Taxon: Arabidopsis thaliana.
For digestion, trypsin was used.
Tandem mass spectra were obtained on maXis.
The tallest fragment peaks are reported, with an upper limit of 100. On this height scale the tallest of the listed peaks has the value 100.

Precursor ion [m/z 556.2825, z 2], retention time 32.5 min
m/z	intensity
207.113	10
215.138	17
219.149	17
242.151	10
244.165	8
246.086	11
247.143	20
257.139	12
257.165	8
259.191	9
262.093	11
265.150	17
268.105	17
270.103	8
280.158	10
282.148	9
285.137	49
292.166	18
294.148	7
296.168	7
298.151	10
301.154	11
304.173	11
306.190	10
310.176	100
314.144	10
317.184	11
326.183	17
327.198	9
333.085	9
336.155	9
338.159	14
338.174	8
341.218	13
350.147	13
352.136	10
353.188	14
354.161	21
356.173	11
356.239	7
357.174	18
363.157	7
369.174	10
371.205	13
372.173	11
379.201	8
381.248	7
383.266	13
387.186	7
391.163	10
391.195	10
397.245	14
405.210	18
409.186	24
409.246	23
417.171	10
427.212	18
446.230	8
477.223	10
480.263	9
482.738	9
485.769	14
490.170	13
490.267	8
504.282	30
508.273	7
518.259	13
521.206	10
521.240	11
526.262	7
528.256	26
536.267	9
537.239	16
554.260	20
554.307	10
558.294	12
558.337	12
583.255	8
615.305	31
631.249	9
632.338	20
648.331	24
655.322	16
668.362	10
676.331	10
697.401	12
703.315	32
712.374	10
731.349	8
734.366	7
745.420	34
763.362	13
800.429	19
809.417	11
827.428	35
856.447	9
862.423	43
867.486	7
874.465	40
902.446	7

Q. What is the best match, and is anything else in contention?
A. FHAAEFVYK
Assignment confidence: fairly confident

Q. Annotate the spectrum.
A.
310.176 y2
409.246 y3
827.428 y7
285.137 b2
356.173 b3
427.212 b4
703.315 b6
292.166 y2-18
809.417 y7-18
405.210 y7-18^2+
338.159 b3-18
257.139 a2
409.186 int(HAAE)

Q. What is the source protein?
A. Serrate RNA effector molecule (SE, Q9ZVD0), residues 509 to 517; it is shared, with other genes numbering 1.

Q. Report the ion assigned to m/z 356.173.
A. What appears at m/z 356.173 is b3, namely the first 3 residues (FHA), charge 1+.

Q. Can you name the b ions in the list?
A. b2, b3, b4 and b6.

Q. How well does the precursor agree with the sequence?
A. The theoretical value, m/z 556.2822, yields a relative error of +0.6 ppm.